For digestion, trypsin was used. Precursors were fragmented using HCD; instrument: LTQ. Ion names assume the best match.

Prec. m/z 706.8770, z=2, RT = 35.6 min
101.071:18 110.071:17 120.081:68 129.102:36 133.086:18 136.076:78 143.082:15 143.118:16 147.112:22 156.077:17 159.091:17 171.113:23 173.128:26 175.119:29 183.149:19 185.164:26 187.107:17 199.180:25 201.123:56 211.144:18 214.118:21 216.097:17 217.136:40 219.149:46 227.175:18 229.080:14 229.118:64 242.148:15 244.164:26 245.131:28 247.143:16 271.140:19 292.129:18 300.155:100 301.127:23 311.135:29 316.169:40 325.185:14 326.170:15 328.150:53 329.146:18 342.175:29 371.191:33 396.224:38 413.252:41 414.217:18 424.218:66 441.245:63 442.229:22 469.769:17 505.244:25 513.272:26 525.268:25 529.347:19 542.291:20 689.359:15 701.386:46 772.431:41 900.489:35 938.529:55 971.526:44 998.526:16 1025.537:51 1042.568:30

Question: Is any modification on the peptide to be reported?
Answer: No, none to report.

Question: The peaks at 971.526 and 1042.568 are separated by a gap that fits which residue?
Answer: The interval measures 71.042 and matches alanine (A), residue mass 71.037.

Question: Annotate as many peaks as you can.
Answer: 175.119 [y1 +R], 529.347 [y5], 772.431 [y8 +AGD], 900.489 [y9 +Q], 971.526 [y10 +A], 1042.568 [y11 +A], 229.118 [b2 +DL], 300.155 [b3 +A], 371.191 [b4 +A], 442.229 [b5 +A], 513.272 [b6 +A], 413.252 [y4-NH3], 1025.537 [y11-NH3], 424.218 [b5-H2O], 201.123 [a2], 214.118 [int(AAA)], 242.148 [int(VAA)], 271.140 [int(AAQ)], 342.175 [int(AAAQ)], 101.071 [Q immonium]

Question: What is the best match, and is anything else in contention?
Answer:
1. DLAAAAQAGDVAALR, probability 99%

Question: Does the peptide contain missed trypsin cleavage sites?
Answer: Zero missed sites.

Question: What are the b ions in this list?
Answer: b2, b3, b4, b5 and b6.